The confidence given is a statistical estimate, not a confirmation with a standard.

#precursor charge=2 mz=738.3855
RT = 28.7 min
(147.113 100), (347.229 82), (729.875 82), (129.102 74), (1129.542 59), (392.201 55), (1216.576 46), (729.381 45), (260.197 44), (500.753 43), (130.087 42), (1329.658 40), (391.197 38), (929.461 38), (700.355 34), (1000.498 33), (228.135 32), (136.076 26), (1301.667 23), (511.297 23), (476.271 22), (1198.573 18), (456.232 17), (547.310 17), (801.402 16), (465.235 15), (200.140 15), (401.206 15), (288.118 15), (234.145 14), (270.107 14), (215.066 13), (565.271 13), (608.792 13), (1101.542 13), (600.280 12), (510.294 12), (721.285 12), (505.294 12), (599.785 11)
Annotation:
  147.113 y1 +K
  260.197 y2 +L
  347.229 y3 +S
  476.271 y4 +E
  547.310 y5 +A
  700.355 b6
  801.402 b7 +T
  401.206 b7++
  929.461 b8 +Q
  465.235 b8++
  1000.498 b9 +A
  500.753 b9++
  1129.542 b10 +E
  565.271 b10++
  1216.576 b11 +S
  608.792 b11++
  1329.658 b12 +L
  129.102 y1-H2O
  130.087 y1-NH3
  392.201 b7-H2O++
  456.232 b8-H2O++
  1198.573 b11-H2O
  599.785 b11-H2O++
  600.280 b11-NH3++
  1101.542 a10
  1301.667 a12
  729.381 precursor-H2O++
  729.875 precursor-NH3++
  270.107 internal AES-H2O
  288.118 internal AES
ID: RGLC[Propionamide]AQTQAESLK (confidence 0.70)

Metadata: The sample was obtained from Ectocarpus siliculosus. Sample details: strain: Ec32; material: histones from isolated nuclei; extract: acid-extracted histones, SDS-PAGE gel band, protease digest. Enzyme used for proteolysis: trypsin. Acquisition details: instrument Q Exactive HF-X, fragmentation HCD.